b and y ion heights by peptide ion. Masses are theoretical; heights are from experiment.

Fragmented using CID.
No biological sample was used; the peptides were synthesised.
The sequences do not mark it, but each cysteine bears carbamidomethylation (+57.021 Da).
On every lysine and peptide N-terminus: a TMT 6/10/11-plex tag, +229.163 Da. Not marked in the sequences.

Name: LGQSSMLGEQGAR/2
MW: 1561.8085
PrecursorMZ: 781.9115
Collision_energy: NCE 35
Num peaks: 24
246.156 1 y2
303.178 4 y3
343.254 31 b1
400.276 20 b2
431.236 57 y4
528.334 42 b3
560.279 5 y5
582.277 2 y11++
615.366 20 b4
617.300 35 y6
702.398 26 b5
730.384 25 y7
833.439 55 b6
861.425 21 y8
946.523 66 b7
948.457 31 y9
1003.544 27 b8
1035.489 51 y10
1132.587 88 b9
1163.547 16 y11
1220.569 100 y12
1260.646 22 b10
1317.667 10 b11
1388.704 24 b12

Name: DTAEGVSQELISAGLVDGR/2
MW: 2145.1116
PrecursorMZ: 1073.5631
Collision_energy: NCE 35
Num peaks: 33
345.197 24 b1
347.167 5 y3
446.245 21 b2
517.282 22 b3
559.320 3 y5
565.314 1 y11++
616.341 20 y6
646.325 54 b4
687.378 18 y7
703.346 53 b5
774.410 100 y8
802.414 73 b6
887.495 31 y9
889.446 20 b7
1000.579 51 y10
1017.505 18 b8
1129.621 22 y11
1146.548 49 b9
1257.680 15 y12
1259.632 55 b10
1344.712 89 y13
1372.716 61 b11
1443.780 13 y14
1459.748 12 b12
1500.802 65 y15
1530.785 5 b13
1587.806 7 b14
1629.844 15 y16
1700.881 19 y17
1799.959 7 b16
1801.929 26 y18
1914.986 53 b17
1972.007 4 b18

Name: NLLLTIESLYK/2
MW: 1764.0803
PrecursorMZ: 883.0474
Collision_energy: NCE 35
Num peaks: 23
344.213 31 b1
376.276 57 y1
457.297 59 b2
491.295 3 y6++
539.339 36 y2
570.381 100 b3
598.360 1 y8++
652.423 27 y3
683.465 83 b4
711.444 3 y10++
739.455 73 y4
784.513 78 b5
868.498 97 y5
897.597 33 b6
981.582 70 y6
1026.640 35 b7
1082.630 92 y7
1113.672 16 b8
1195.714 78 y8
1226.756 10 b9
1308.798 32 y9
1389.819 23 b10
1421.882 15 y10

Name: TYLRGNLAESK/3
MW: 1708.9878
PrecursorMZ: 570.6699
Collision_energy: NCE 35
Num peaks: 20
331.218 9 b1
376.276 27 y1
382.237 32 b4++
445.761 5 y6++
463.308 100 y2
467.769 14 b6++
494.281 27 b2
524.311 14 b7++
552.322 9 y8++
559.830 14 b8++
592.350 73 y3
607.365 32 b3
608.864 18 y9++
624.351 95 b9++
663.387 68 y4
667.867 14 b10++
690.396 23 y10++
890.514 5 y6
947.536 18 y7
1247.695 5 b9

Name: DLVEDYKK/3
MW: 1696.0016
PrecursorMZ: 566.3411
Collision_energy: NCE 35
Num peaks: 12
345.197 7 b1
367.270 2 y2++
376.276 7 y1
448.802 100 y3++
458.281 3 b2
506.316 9 y4++
620.371 5 y6++
661.374 3 b7++
676.913 14 y7++
686.392 5 b4
733.534 1 y2
801.419 41 b5

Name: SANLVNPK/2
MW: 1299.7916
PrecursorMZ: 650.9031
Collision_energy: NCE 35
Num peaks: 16
317.202 5 b1
376.276 40 y1
388.239 9 b2
457.287 1 y6++
473.328 100 y2
492.806 2 y7++
502.282 23 b3
587.371 62 y3
615.366 61 b4
686.440 28 y4
714.435 46 b5
799.524 10 y5
828.478 69 b6
913.567 10 y6
925.530 9 b7
984.604 8 y7

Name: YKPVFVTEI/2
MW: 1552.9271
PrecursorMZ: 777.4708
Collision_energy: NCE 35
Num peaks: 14
362.192 2 y3
393.234 2 b1
473.810 15 b4++
547.344 50 b5++
596.878 46 b6++
647.402 56 b7++
711.924 100 b8++
750.491 11 b2
804.450 2 y7
946.613 7 b4
1093.681 7 b5
1161.708 2 y8
1192.749 10 b6
1293.797 2 b7

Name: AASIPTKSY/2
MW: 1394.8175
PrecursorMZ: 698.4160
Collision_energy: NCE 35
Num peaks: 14
301.207 10 b1
372.244 12 b2
459.276 38 b3
564.363 24 b7++
572.361 35 b4
607.879 14 b8++
626.371 12 y3
669.413 4 b5
727.419 3 y4
770.461 2 b6
824.472 100 y5
937.556 10 y6
1024.588 13 y7
1095.625 13 y8

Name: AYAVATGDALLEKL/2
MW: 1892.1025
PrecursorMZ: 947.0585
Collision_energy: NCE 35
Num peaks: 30
301.207 8 b1
464.271 27 b2
489.360 30 y2
515.821 2 y7++
535.308 54 b3
618.402 16 y3
630.374 1 y10++
634.376 59 b4
679.908 2 y11++
705.413 34 b5
715.427 4 y12++
731.486 19 y4
796.958 3 y13++
806.461 25 b6
844.570 16 y5
863.482 7 b7
881.511 81 b13++
915.608 100 y6
978.509 59 b8
1030.635 12 y7
1049.547 16 b9
1087.656 37 y8
1162.631 19 b10
1188.704 36 y9
1259.741 60 y10
1275.715 9 b11
1358.809 22 y11
1404.757 14 b12
1429.846 17 y12
1592.910 13 y13

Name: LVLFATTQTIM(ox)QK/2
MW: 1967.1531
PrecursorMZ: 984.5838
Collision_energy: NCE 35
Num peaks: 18
343.254 50 b1
376.276 33 y1
442.323 83 b2
504.334 33 y2
555.407 100 b3
651.370 33 y3
702.475 100 b4
764.454 17 y4
773.512 83 b5
865.501 33 y5
874.560 50 b6
1094.608 33 y7
1103.666 33 b8
1195.655 50 y8
1204.714 33 b9
1266.693 50 y9
1413.761 50 y10
1526.845 33 y11